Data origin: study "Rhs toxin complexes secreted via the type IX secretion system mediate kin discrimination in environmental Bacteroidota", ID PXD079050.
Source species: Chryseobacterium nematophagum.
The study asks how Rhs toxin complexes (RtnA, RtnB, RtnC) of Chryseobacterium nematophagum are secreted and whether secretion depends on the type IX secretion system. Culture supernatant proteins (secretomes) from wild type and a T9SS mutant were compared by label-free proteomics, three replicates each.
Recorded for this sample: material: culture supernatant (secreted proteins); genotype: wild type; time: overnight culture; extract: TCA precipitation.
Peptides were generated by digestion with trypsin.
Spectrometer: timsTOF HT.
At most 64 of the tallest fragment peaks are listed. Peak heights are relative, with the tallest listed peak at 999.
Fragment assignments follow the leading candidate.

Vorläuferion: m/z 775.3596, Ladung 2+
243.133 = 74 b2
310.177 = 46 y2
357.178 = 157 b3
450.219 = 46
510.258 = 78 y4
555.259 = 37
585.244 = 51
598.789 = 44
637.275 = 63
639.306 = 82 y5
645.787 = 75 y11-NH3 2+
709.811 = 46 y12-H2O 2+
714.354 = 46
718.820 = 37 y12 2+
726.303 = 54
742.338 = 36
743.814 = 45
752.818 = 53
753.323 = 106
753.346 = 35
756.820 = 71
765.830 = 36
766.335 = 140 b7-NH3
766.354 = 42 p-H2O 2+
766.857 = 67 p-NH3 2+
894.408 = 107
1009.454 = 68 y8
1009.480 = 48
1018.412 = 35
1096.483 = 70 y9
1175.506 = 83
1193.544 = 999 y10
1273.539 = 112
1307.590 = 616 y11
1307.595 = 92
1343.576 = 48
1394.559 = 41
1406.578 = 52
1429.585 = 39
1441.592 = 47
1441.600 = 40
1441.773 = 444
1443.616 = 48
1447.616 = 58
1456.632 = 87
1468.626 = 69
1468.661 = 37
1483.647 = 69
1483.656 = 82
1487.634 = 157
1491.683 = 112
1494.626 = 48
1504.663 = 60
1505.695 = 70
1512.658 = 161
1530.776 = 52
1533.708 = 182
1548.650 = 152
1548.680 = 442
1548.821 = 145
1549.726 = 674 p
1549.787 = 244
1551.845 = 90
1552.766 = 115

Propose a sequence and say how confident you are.
LENPSNQQEAEYK - almost certain, 99%

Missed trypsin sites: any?
Count: 0.

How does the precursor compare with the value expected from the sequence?
The computed m/z is 775.3601; the error is therefore -0.6 ppm.